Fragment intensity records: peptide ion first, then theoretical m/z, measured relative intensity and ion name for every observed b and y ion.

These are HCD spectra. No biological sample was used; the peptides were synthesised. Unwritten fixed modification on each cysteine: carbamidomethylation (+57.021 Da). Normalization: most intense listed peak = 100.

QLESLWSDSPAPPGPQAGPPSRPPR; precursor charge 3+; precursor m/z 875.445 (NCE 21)
1) 175.119 | 1 <y1>
2) 242.150 | 21 <b2>
3) 306.682 | 1 <y5++>
4) 355.209 | 1 <y6++>
5) 369.224 | 2 <y3>
6) 371.193 | 12 <b3>
7) 403.735 | 9 <y7++>
8) 432.246 | 15 <y8++>
9) 458.225 | 6 <b4>
10) 467.764 | 5 <y9++>
11) 571.309 | 15 <b5>
12) 580.320 | 7 <y11++>
13) 608.831 | 4 <y12++>
14) 657.357 | 15 <y13++>
15) 705.884 | 91 <y14++>
16) 757.388 | 11 <b6>
17) 789.929 | 61 <y16++>
18) 833.445 | 51 <y17++>
19) 890.958 | 32 <y18++>
20) 934.474 | 100 <y19++>
21) 959.447 | 4 <b8>
22) 1027.514 | 95 <y20++>
23) 1046.479 | 5 <b9>
24) 1084.056 | 12 <y21++>
25) 1127.572 | 23 <y22++>
26) 1128.556 | 15 <b22++>
27) 1192.093 | 28 <y23++>
28) 1214.569 | 7 <b11>
29) 1248.635 | 2 <y24++>
30) 1311.622 | 1 <b12>

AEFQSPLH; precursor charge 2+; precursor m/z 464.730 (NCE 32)
1) 156.077 | 100 <y1>
2) 201.087 | 63 <b2>
3) 269.161 | 15 <y2>
4) 348.155 | 4 <b3>
5) 364.690 | 5 <y6++>
6) 366.214 | 65 <y3>
7) 453.246 | 72 <y4>
8) 581.304 | 15 <y5>
9) 728.373 | 44 <y6>
10) 857.415 | 3 <y7>

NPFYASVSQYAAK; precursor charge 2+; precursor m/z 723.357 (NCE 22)
1) 147.113 | 6 <y1>
2) 212.103 | 22 <b2>
3) 218.150 | 11 <y2>
4) 289.187 | 11 <y3>
5) 359.171 | 56 <b3>
6) 452.250 | 11 <y4>
7) 522.235 | 33 <b4>
8) 580.309 | 11 <y5>
9) 593.272 | 22 <b5>
10) 617.809 | 28 <y11++>
11) 666.335 | 67 <y12++>
12) 667.341 | 50 <y6>
13) 680.304 | 6 <b6>
14) 766.409 | 22 <y7>
15) 853.441 | 61 <y8>
16) 924.479 | 100 <y9>
17) 1087.542 | 67 <y10>
18) 1234.610 | 22 <y11>

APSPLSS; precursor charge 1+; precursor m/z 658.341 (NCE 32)
1) 169.097 | 15 <b2>
2) 193.082 | 5 <y2>
3) 256.129 | 17 <b3>
4) 306.166 | 3 <y3>
5) 353.182 | 11 <b4>
6) 403.219 | 100 <y4>
7) 466.266 | 17 <b5>
8) 490.251 | 13 <y5>
9) 553.298 | 11 <b6>
10) 587.304 | 19 <y6>

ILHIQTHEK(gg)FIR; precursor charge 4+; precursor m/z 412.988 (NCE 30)
1) 175.119 | 33 <y1>
2) 227.175 | 9 <b2>
3) 288.203 | 13 <y2>
4) 364.234 | 27 <b3>
5) 435.271 | 25 <y3>
6) 472.259 | 16 <y6++>
7) 474.925 | 100 <y10+++>
8) 512.620 | 40 <y11+++>
9) 522.783 | 21 <y7++>
10) 586.812 | 23 <y8++>
11) 643.354 | 69 <y9++>
12) 677.409 | 15 <y4>
13) 711.884 | 13 <y10++>
14) 806.452 | 23 <y5>
15) 943.511 | 10 <y6>
16) 1044.558 | 11 <y7>

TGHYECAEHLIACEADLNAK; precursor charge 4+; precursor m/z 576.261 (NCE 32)
1) 147.113 | 8 <y1>
2) 159.076 | 3 <b2>
3) 218.150 | 12 <y2>
4) 280.656 | 2 <y5++>
5) 296.135 | 14 <b3>
6) 316.174 | 2 <y6++>
7) 332.193 | 21 <y3>
8) 400.170 | 2 <b10+++>
9) 445.277 | 33 <y4>
10) 459.199 | 7 <b4>
11) 460.711 | 3 <y8++>
12) 543.209 | 84 <b9++>
13) 560.304 | 80 <y5>
14) 572.268 | 1 <y15+++>
15) 588.241 | 4 <b5>
16) 599.751 | 100 <b10++>
17) 631.341 | 64 <y6>
18) 656.293 | 67 <b11++>
19) 691.812 | 77 <b12++>
20) 742.364 | 14 <y13++>
21) 748.272 | 1 <b6>
22) 760.384 | 23 <y7>
23) 771.827 | 19 <b13++>
24) 819.309 | 2 <b7>
25) 836.348 | 11 <b14++>
26) 920.414 | 3 <y8>
27) 929.380 | 2 <b16++>
28) 948.352 | 11 <b8>
29) 1085.411 | 6 <b9>
30) 1198.495 | 4 <b10>
31) 1311.579 | 3 <b11>
32) 1382.616 | 2 <b12>

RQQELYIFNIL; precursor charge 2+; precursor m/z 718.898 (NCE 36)
1) 132.102 | 3 <y1>
2) 245.186 | 12 <y2>
3) 328.180 | 8 <b5++>
4) 409.711 | 11 <b6++>
5) 413.226 | 3 <b3>
6) 542.268 | 19 <b4>
7) 653.351 | 5 <b10++>
8) 655.352 | 47 <b5>
9) 818.416 | 100 <b6>
10) 931.500 | 86 <b7>
11) 1078.568 | 34 <b8>
12) 1192.611 | 69 <b9>
13) 1280.688 | 4 <y10>

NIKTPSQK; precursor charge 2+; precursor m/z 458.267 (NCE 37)
1) 147.113 | 26 <y1>
2) 228.134 | 14 <b2>
3) 275.171 | 14 <y2>
4) 344.703 | 8 <y6++>
5) 356.229 | 4 <b3>
6) 362.203 | 24 <y3>
7) 401.245 | 5 <y7++>
8) 457.277 | 18 <b4>
9) 459.256 | 100 <y4>
10) 554.330 | 1 <b5>
11) 560.304 | 55 <y5>
12) 641.362 | 1 <b6>
13) 688.399 | 73 <y6>
14) 801.483 | 4 <y7>

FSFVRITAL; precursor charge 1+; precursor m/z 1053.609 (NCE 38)
1) 235.108 | 70 <b2>
2) 382.176 | 68 <b3>
3) 481.245 | 19 <b4>
4) 573.372 | 12 <y5>
5) 637.346 | 100 <b5>
6) 922.515 | 35 <b8>

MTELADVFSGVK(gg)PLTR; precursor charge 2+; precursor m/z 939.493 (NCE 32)
1) 175.119 | 6 <y1>
2) 233.095 | 7 <b2>
3) 362.138 | 23 <b3>
4) 475.222 | 9 <b4>
5) 486.303 | 41 <y4>
6) 546.259 | 6 <b5>
7) 661.286 | 13 <b6>
8) 728.441 | 21 <y5>
9) 760.355 | 7 <b7>
10) 827.510 | 7 <y6>
11) 884.531 | 27 <y7>
12) 971.563 | 57 <y8>
13) 1118.632 | 100 <y9>
14) 1217.700 | 31 <y10>
15) 1332.727 | 41 <y11>
16) 1403.764 | 31 <y12>
17) 1516.848 | 7 <y13>